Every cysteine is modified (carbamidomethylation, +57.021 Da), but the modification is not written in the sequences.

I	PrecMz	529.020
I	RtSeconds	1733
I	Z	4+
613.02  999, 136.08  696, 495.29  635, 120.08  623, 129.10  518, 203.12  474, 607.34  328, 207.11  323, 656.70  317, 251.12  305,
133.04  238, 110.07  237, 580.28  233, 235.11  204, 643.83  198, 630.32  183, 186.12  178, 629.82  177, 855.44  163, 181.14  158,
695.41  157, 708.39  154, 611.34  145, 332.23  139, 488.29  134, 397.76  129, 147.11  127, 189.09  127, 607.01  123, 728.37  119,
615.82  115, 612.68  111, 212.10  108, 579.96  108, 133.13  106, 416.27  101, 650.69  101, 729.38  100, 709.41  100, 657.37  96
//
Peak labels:
- immonium Y, 136.08
- y4, 495.29
- y1-H2O, 129.10
- a2, 207.11
- immonium C(cam), 133.04
- immonium H, 110.07
- b10^2+, 580.28
- b2, 235.11
- y7, 855.44
- y6, 695.41
- y3, 332.23
- y1, 147.11
- b6, 728.37
Call: AYVKEHYPNGVCTVYGKK
Certainty: 90%
Mods: only the fixed ones
Elemental formula: C96H145N25O27S
Theoretical neutral mass: 2112.0462 Da
Share of listed intensity explained: 40%
Backbone bonds with an ion: 8 of 17
Protein: F-actin-capping protein subunit alpha-2 (CAPZA2, P47755)
Position in protein: 130-147
Organism: Homo sapiens
Measured neutral mass: 2112.051 Da
Residues whose order the peaks leave open: A1-Y2, V3-H6, Y7-G10, T13-V14, G16-K17

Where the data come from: The material is from Homo sapiens. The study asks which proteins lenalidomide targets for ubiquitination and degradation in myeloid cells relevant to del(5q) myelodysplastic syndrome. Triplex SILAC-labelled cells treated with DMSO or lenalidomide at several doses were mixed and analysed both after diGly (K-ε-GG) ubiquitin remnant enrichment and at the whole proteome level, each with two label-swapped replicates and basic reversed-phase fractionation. Sample conditions: extract: whole proteome; method: triplex SILAC (light/medium/heavy), basic reversed-phase fractionation, Q Exactive; silac mix: light DMSO, medium lenalidomide 1 uM, heavy lenalidomide 10 uM; fraction: 04. The protease used was trypsin. For these spectra the fragmentation method was HCD.